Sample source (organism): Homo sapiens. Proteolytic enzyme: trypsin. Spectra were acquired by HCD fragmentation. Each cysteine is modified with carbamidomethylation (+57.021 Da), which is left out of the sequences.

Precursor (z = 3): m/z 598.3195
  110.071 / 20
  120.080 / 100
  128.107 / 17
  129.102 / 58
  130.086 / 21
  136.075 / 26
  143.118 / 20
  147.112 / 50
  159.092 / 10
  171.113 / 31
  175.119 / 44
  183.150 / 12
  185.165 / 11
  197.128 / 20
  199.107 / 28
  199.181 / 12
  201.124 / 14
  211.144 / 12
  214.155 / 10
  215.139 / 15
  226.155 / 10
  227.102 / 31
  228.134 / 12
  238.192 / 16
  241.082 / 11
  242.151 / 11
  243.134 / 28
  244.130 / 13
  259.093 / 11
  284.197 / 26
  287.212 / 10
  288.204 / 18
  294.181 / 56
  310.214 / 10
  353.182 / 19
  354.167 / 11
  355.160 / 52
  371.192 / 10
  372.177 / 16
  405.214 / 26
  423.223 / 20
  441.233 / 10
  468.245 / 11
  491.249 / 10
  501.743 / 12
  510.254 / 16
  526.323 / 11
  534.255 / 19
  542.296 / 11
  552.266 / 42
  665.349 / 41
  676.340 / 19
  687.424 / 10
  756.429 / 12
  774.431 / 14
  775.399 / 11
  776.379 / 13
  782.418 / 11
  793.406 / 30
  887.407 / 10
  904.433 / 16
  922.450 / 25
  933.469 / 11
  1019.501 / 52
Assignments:
- 120.080: immonium F
- 128.107: a1
- 129.102: y1-H2O
- 130.086: y1-NH3
- 147.112: y1
- 171.113: int(TP-CO)
- 199.107: int(TP)
- 214.155: int(QI-CO)
- 215.139: int(IE-CO)
- 227.102: int(PE)
- 241.082: int(EE-H2O)
- 242.151: int(QI)
- 243.134: int(IE)
- 259.093: int(EE)
- 284.197: b2
- 294.181: y2
- 353.182: int(EQI-H2O)
- 354.167: int(IEE-H2O)
- 355.160: int(PEQ)
- 371.192: int(EQI)
- 372.177: int(IEE)
- 405.214: y3-H2O
- 423.223: y3
- 468.245: int(PEQI)
- 491.249: int(IEFT)
- 501.743: y8-NH3++
- 510.254: y8++
- 526.323: b4
- 534.255: y4-H2O
- 552.266: y4
- 665.349: y5
- 756.429: b6-H2O
- 774.431: b6
- 775.399: y6-H2O
- 776.379: y6-NH3
- 793.406: y6
- 904.433: y7-H2O
- 922.450: y7
- 1019.501: y8
Candidates, best first:
1) (ac)-IKIEFTPEQIEEFK, very strong
Modified residues: acetylation on the N-terminus | Formula: C84H129N17O26 | Theoretical neutral mass: 1791.9295 Da | Error: +4.0 ppm | Matched intensity: 73% | Cleavages seen: 10 of 13 | Organism: Homo sapiens | Observed mass: 1791.937 Da | Order taken from the database: I1-K2, I3-E4, F5-T6